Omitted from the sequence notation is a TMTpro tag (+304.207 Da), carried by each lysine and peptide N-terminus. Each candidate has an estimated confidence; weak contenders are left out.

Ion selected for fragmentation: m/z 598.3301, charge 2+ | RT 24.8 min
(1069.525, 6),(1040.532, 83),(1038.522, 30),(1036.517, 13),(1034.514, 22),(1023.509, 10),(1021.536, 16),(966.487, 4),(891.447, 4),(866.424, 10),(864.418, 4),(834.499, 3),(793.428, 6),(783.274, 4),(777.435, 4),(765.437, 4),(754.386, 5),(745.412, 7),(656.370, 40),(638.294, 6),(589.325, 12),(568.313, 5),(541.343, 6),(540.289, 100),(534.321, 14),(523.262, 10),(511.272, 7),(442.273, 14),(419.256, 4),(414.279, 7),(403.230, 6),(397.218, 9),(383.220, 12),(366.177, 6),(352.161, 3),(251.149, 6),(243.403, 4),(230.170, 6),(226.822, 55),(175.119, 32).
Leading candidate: HVDHLDR [95%]
Modified residues: only the fixed ones
Theoretical neutral mass: 1194.6430 Da
Precursor error: +2.2 ppm
Explained intensity: 49%
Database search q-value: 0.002
Neutral mass: 1194.646 Da
Fragment matches:
175.119: y1 +R
403.230: y3 +LD
540.289: y4 +H
754.386: y6 +VD
442.273: b1 +H
541.343: b2 +V
656.370: b3 +D
793.428: b4 +H
397.218: b4++
1021.536: b6 +LD
511.272: b6++
523.262: y4-NH3
638.294: y5-NH3
414.279: a1
765.437: a4
589.325: precursor-H2O++
251.149: int HL
352.161: int VDH
366.177: int DHL

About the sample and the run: The digesting enzyme was trypsin. Instrument: Orbitrap Fusion Lumos.